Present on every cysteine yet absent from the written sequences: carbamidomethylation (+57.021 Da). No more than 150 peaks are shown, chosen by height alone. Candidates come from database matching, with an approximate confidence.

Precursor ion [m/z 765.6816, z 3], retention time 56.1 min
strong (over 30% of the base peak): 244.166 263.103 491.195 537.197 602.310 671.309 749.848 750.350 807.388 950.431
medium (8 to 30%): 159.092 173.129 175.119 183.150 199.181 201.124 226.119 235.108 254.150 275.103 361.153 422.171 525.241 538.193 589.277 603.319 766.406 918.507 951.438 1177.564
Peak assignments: [(244.166, "y2"), (950.431, "y8"), (525.241, "y9^2"), (1177.564, "y11"), (589.277, "y11^2"), (749.848, "y14^2"), (275.103, "b2"), (422.171, "b3"), (537.197, "b4"), (173.129, "internal LS-CO"), (201.124, "internal LS"), (235.108, "internal AY"), (263.103, "internal FD"), (750.350, "y14^2 iso1"), (951.438, "y8 iso1")]
Putative peptide: [-17.0265]-QYFDFLSAYGAVSQGHCHPK [probable]
Molecular formula: C105H143N27O30S
Calculated mass: 2294.0215 Da
Mass error: +0.6 ppm
Share of listed intensity explained: 64%
From protein: Ornithine aminotransferase, mitochondrial (Oat, P29758)
Residues: 77-96
Protein's organism: Mus musculus
Neutral mass: 2294.023 Da
Residues whose order the peaks leave open: Q1-Y2, F5-L6, S7-Y9, G10-A11, S13-H18, P19-K20

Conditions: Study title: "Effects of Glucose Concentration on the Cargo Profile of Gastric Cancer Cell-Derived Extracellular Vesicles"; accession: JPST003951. The sample derives from Mus musculus. Conditions of this sample: strain: GAN-KP gastric cancer cells; material: extracellular vesicles from conditioned medium. The peptides come from proteins digested with trypsin. Data were collected on Q Exactive.